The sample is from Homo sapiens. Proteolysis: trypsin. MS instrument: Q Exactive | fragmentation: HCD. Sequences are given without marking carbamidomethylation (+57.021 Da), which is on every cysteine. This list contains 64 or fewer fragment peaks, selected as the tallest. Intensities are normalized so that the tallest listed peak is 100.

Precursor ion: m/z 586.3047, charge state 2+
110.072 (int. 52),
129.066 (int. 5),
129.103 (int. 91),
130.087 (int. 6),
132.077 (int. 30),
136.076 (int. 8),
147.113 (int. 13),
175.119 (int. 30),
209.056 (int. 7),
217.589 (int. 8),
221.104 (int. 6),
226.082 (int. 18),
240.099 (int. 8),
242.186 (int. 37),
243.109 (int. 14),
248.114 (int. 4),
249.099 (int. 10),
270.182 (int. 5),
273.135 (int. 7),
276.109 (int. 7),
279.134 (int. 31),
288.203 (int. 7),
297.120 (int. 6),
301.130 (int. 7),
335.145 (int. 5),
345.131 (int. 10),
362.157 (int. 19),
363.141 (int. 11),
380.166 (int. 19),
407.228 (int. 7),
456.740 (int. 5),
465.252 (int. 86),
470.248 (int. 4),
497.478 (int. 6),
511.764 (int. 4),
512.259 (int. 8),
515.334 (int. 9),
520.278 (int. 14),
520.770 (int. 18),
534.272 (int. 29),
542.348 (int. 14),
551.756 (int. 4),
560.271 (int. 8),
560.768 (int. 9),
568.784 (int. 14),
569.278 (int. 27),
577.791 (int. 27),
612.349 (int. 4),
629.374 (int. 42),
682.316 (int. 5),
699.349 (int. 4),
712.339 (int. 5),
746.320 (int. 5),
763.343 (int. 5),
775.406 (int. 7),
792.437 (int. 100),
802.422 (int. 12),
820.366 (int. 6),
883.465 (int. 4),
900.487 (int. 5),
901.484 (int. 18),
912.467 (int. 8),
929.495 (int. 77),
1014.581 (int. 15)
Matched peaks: 175.119 [y1 +R] | 288.203 [y2 +L] | 515.334 [y4 +NL] | 629.374 [y5 +N] | 792.437 [y6 +Y] | 929.495 [y7 +H] | 465.252 [y7^2] | 243.109 [b2 +NQ] | 380.166 [b3 +H] | 612.349 [y5-NH3] | 775.406 [y6-NH3] | 912.467 [y7-NH3] | 456.740 [y7-NH3^2] | 520.770 [y8-NH3^2] | 226.082 [b2-NH3] | 362.157 [b3-H2O] | 363.141 [b3-NH3] | 577.791 [parent-NH3^2] | 273.135 [int(HY-CO)] | 301.130 [int(HY)] | 110.072 [immonium H] | 136.076 [immonium Y]
Ranking:
1. NQHYNNLLR (99%)
PTMs: none | Elemental formula: C50H78N18O15 | Bonds covered: 6 of 8 | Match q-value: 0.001 | Protein match: Stimulator of interferon genes protein (STING1, Q86WV6) | Species: Homo sapiens | Measured neutral mass: 1170.595 Da | Specificity: one end was not made by the enzyme | Stretches of unproven order: N1-Q2, N6-L7